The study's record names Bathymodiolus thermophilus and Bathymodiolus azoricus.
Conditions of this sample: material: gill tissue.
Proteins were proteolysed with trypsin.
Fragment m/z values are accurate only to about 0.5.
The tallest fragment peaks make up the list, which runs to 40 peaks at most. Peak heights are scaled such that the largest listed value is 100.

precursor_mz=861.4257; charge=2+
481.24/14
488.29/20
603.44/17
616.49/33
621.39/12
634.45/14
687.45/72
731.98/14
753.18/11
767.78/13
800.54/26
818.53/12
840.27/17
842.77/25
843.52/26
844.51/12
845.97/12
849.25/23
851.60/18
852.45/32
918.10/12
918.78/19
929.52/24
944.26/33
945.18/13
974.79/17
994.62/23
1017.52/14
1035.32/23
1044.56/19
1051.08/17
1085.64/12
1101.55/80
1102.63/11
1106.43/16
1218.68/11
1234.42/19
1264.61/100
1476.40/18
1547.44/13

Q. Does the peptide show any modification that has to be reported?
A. No, there is none to report.

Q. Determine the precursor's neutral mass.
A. 1720.837 Da [(m/z − 1.00728) × 2].

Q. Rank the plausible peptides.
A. {"ATGDIYGDEIAQELAR": "high, 99%"}

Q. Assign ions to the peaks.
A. 488.29 y4, 603.44 b6-H2O, 616.49 y5, 621.39 b6, 687.45 y6, 800.54 y7, 852.45 prec-H2O²⁺, 929.52 y8, 1017.52 b10-H2O, 1035.32 b10, 1044.56 y9, 1101.55 y10, 1102.63 y10+i, 1106.43 b11, 1234.42 b12, 1264.61 y11

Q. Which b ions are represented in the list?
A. b6, b10, b11 and b12.

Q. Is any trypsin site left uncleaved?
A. None.

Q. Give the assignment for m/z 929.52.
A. The m/z 929.52 peak is y8, meaning the last 8 residues (EIAQELAR), charge 1+.